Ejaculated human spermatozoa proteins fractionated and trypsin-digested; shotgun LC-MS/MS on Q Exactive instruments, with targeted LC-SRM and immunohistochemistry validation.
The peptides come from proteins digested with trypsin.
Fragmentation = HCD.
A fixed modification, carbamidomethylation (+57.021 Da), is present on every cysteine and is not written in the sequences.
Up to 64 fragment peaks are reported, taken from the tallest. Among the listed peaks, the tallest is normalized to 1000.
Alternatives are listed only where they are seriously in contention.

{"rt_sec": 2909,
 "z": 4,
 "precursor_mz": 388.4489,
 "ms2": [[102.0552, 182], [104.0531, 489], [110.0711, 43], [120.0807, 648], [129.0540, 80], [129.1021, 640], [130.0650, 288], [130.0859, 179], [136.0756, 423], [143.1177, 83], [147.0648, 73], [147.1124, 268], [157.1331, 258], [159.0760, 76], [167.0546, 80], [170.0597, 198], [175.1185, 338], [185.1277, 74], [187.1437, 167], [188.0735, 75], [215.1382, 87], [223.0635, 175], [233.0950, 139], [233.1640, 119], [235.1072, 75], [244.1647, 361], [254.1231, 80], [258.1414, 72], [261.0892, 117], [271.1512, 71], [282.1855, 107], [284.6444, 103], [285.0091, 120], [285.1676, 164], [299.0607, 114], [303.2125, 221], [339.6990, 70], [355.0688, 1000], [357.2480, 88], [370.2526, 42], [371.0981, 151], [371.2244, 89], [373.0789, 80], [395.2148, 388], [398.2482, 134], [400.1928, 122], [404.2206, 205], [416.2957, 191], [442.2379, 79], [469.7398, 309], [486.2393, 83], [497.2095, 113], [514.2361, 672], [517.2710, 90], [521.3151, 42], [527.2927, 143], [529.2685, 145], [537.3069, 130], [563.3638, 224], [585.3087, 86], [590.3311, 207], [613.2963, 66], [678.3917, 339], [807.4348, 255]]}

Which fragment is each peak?
- imm(E), 102.0552
- imm(M), 104.0531
- imm(F), 120.0807
- y1, 175.1185
- b2-NH3, 254.1231
- b2, 271.1512
- y4(2+), 282.1855
- y2, 303.2125
- y5(2+), 339.6990
- y6-H2O(2+), 395.2148
- b3, 400.1928
- y6(2+), 404.2206
- y3, 416.2957
- y7(2+), 469.7398
- a4, 486.2393
- b4-NH3, 497.2095
- b4, 514.2361
- y4, 563.3638
- y5, 678.3917
- y6, 807.4348

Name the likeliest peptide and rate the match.
NRENVMEDFLKR, near certain

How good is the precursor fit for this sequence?
Calculated m/z: 388.4491; error: -0.4 ppm.

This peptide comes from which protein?
6-phosphofructo-2-kinase/fructose-2,6-bisphosphatase 2 (PFKFB2, O60825), residues 182 to 193.

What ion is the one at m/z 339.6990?
The m/z 339.6990 peak is y5(2+), meaning the last 5 residues (DFLKR), charge 2+.

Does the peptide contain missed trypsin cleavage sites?
2, located after R2 and K11.